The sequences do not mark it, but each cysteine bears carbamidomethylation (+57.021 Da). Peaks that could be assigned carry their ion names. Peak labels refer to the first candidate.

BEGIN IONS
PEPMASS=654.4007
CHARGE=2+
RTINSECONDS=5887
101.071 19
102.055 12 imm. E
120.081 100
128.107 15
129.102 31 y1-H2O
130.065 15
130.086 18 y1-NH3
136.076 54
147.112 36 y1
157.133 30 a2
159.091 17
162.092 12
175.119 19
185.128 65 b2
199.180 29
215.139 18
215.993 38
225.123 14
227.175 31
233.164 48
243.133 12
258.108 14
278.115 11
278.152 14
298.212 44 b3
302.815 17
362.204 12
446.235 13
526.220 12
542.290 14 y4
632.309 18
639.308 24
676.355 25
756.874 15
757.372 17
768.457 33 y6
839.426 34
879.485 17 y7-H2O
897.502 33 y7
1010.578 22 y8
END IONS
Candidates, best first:
* ALLLEILH[Oxidation]EIK: likely, 70%
Measured neutral mass: 1306.787 Da

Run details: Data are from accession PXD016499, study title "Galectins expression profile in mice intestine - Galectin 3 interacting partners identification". The sample derives from Mus musculus. Conditions of this sample: strain: C57BL/6; material: jejunum enterocytes. Proteolytic enzyme: trypsin. Method used for fragmentation: HCD.